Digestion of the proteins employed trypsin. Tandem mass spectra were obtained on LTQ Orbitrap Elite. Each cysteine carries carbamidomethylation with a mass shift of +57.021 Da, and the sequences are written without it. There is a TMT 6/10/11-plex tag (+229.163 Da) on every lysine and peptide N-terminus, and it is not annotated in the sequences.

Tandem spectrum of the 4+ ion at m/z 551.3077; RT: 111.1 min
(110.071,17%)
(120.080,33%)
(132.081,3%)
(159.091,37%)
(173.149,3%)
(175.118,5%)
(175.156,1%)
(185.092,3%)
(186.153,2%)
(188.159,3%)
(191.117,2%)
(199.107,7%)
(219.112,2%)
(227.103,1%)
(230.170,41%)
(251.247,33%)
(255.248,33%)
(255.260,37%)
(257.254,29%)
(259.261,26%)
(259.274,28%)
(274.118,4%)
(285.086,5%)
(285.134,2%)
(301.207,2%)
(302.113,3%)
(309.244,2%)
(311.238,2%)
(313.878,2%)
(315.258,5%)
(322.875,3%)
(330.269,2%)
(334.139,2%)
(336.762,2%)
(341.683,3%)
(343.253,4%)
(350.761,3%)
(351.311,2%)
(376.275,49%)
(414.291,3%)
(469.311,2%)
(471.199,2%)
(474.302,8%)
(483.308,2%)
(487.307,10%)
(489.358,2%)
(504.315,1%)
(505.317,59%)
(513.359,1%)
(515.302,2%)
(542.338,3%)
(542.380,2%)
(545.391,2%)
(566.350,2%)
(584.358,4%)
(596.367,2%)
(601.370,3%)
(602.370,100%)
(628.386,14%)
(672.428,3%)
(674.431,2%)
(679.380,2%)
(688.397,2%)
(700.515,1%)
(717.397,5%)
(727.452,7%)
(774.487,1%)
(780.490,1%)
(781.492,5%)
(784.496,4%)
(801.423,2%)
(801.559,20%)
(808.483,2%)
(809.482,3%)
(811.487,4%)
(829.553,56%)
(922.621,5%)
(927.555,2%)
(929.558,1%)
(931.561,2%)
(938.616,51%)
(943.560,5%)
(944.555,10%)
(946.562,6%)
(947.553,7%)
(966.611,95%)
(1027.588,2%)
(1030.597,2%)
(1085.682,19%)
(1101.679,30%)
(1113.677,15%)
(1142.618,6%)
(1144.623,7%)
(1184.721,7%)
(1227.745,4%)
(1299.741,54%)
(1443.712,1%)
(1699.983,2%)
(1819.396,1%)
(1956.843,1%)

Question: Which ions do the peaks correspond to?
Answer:
110.071  H immonium
120.080  F immonium
159.091  W immonium
191.117  FA-CO internal
199.107  PE-CO internal
219.112  FA internal
227.103  PE internal
230.170  intact tag
274.118  DW-CO internal
285.134  HF internal
302.113  DW internal
315.258  a1
322.875  b4+++
334.139  FAD internal
343.253  b1
350.761  b2++
376.275  y1
471.199  HFAD internal
487.307  y2-H2O
505.317  y2
584.358  y3-H2O
602.370  y3
700.515  b2
717.397  y4
801.559  a3
829.553  b3
938.616  a4
966.611  b4
1085.682  a5
1113.677  b5
1184.721  b6
1299.741  b7

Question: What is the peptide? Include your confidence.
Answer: LKEHFADWDPEK (99%)
Looks chimeric with: AIVDVISR [z=2] - y1 175.118, b2 414.291, y4 474.302, b3 513.359, b4 628.386, y6 688.397, b5 727.452